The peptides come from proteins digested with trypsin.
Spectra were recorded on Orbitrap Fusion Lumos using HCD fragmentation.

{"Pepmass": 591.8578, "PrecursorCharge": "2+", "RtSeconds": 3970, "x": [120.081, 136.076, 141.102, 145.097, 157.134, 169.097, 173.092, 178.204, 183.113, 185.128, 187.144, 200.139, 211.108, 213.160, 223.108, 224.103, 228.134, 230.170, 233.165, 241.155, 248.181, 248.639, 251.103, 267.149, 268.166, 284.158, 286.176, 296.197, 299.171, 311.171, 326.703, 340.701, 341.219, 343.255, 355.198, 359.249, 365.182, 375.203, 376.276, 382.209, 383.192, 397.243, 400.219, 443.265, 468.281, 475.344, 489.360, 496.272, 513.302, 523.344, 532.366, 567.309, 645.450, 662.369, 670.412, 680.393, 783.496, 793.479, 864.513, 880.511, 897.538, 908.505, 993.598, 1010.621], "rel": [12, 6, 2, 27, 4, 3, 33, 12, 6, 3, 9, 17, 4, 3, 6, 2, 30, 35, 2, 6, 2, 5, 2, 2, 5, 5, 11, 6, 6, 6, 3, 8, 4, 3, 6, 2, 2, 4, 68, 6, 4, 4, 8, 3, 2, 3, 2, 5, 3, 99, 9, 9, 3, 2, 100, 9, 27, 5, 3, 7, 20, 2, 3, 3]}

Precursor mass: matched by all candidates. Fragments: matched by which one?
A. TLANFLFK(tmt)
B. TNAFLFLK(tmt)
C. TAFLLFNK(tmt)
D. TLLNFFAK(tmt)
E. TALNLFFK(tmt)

(E)
Tally of matched b and y ions: 6 for A, 2 for B, 3 for C, 1 for D and 10 for E.

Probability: 99%
Marked peaks: imm(F) at 120.08; a2 at 145.10; internal AL-CO at 157.13; b2 at 173.09; internal AL at 185.13; internal LN-CO at 200.14; internal LN at 228.13; whole tag at 230.17; b3-H2O at 268.17; b3 at 286.18; internal ALN at 299.17; internal LNL at 341.22; y1-NH3 at 359.25; internal NLF at 375.20; y1 at 376.28; b4-H2O at 382.21; b4-NH3 at 383.19; b4 at 400.22; b5-NH3 at 496.27; b5 at 513.30; y2 at 523.34; y3 at 670.41; y4 at 783.50; y5-NH3 at 880.51; y5 at 897.54; y6-NH3 at 993.60; y6 at 1010.62